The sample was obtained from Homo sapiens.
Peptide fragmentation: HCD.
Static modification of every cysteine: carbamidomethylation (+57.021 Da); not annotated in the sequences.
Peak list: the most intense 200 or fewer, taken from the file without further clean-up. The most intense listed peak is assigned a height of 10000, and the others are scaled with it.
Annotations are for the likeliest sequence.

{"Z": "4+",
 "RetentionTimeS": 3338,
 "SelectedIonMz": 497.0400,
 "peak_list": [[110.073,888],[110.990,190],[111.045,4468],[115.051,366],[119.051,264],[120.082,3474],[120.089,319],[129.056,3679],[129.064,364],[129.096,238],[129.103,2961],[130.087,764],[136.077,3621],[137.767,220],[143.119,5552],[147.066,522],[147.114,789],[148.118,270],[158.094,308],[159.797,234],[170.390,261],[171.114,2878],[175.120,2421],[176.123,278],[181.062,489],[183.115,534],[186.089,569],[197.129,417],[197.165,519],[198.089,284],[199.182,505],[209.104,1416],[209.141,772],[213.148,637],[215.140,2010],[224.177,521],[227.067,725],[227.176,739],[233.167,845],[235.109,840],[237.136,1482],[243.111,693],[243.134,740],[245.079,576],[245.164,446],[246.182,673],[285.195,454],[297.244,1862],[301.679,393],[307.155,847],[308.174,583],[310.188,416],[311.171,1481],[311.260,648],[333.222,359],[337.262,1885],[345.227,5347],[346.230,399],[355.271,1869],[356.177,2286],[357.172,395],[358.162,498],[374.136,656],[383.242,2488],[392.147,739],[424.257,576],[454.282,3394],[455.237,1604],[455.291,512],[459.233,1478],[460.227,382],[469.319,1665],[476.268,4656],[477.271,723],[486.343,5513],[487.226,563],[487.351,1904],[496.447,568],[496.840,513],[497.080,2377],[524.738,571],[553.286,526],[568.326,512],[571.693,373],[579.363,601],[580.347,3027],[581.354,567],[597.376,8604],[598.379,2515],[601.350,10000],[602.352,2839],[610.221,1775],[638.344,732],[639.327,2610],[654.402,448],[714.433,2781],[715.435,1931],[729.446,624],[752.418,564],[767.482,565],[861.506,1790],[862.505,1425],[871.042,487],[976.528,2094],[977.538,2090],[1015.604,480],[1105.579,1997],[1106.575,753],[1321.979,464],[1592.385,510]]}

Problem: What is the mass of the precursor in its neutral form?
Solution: 1984.131 Da, found by subtracting 1.00728 from the m/z and multiplying the difference by 4.

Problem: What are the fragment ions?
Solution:
m/z 147.11: y1
m/z 246.18: y2
m/z 383.24: y3
m/z 454.28: y4
m/z 601.35: y5
m/z 714.43: y6
m/z 861.51: y7
m/z 976.53: y8
m/z 1105.58: y9
m/z 553.29: y9(2+)
m/z 638.34: y11(2+)
m/z 355.27: b3
m/z 469.32: b5
m/z 597.38: b6
m/z 767.48: b8
m/z 129.10: y1-18
m/z 130.09: y1-17
m/z 224.18: b2-18
m/z 337.26: b3-18
m/z 579.36: b6-18
m/z 580.35: b6-17
m/z 243.11: int(GGQ)
m/z 308.17: int(AHV)
m/z 356.18: int(FAH)
m/z 358.16: int(LED)
m/z 374.14: int(EDF-18)
m/z 392.15: int(EDF)
m/z 110.07: imm. H
m/z 120.08: imm. F
m/z 581.35: b6-17 iso1
m/z 598.38: b6 iso1
m/z 602.35: y5 iso1
m/z 715.44: y6 iso1
m/z 862.51: y7 iso1
m/z 977.54: y8 iso1
m/z 1106.58: y9 iso1

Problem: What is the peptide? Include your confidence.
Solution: KLLGGQIGLEDFIFAHVK
Reliability: 0.99

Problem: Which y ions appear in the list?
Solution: y1, y2, y3, y4, y5, y6, y7, y8, y9 and y11.

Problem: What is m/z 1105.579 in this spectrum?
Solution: The ion y9 gives the peak at m/z 1105.579; it corresponds to the last 9 residues (EDFIFAHVK), charge 1+.

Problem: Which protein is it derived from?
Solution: PDZ domain-containing protein GIPC1 (GIPC1, O14908), residues 111 to 128.